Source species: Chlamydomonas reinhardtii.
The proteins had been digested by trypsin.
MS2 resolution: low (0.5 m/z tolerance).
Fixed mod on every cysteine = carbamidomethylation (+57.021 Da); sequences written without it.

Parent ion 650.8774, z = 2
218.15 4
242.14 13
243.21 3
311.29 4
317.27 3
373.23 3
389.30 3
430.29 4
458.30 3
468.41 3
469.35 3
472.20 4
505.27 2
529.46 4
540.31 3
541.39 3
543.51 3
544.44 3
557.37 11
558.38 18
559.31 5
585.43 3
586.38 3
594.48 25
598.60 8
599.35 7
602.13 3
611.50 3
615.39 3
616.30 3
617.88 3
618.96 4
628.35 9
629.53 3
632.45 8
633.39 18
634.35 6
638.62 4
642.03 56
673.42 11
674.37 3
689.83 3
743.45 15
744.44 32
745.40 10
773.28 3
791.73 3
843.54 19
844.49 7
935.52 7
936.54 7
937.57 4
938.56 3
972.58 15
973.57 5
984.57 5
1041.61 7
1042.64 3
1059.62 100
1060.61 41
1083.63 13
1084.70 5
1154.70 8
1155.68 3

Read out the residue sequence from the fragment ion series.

The precursor has m/z 650.8774 and charge 2+, which gives a neutral mass of 1299.740 Da.

y series read C-terminus first; origin at water plus a proton (19.018):
y2 218.15: +199.13 = maybe A + K/Q; order not shown
y3 317.27: +99.12 = V
y5 558.38: +241.11 = maybe K/Q + L/I; order not shown
y6 673.42: +115.04 = D
y7 744.44: +71.02 = A
y8 843.54: +99.10 = V
y9 972.58: +129.04 = E
y10 1059.62: +87.04 = S
Gap from the last y ion to MH+: 241.13 = maybe K/Q + L/I; order not shown

b ladder (N-terminus first), start = proton (1.007):
b2 242.14: +241.13 = maybe K/Q + L/I; order not shown
b4 458.30: +216.16 = maybe D + T, or E + S; order not shown
b5 557.37: +99.07 = V
b6 628.35: +70.98 = A
b7 743.45: +115.10 = D
b9 984.57: +241.12 = maybe K/Q + L/I; order not shown
b10 1083.63: +99.06 = V
b11 1154.70: +71.07 = A
From the last b ion up to MH+ less water: 128.04 = K/Q

From these steps alone: (241.13 Da)SEVAD(241.12 Da)VA(K/Q).

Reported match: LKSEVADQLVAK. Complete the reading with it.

The gap of 241.13 is LK, calculated 241.179.
The gap of 241.12 is QL, calculated 241.143.
Peptide mass: 1299.740 Da (calculated).

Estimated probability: 99%
Fragment annotation: 218.15 (y2), 242.14 (b2), 311.29 (b3-H2O), 317.27 (y3), 458.30 (b4), 529.46 (a5), 540.31 (b5-NH3), 541.39 (y5-NH3), 557.37 (b5), 558.38 (y5), 559.31 (y5 isotope), 594.48 (y11(2+)), 628.35 (b6), 629.53 (b6 isotope), 642.03 (precursor-H2O(2+)), 673.42 (y6), 674.37 (y6 isotope), 743.45 (b7), 744.44 (y7), 745.40 (y7 isotope), 843.54 (y8), 844.49 (y8 isotope), 972.58 (y9), 973.57 (y9 isotope), 984.57 (b9), 1041.61 (y10-H2O), 1059.62 (y10), 1060.61 (y10 isotope), 1083.63 (b10), 1084.70 (b10 isotope), 1154.70 (b11), 1155.68 (b11 isotope)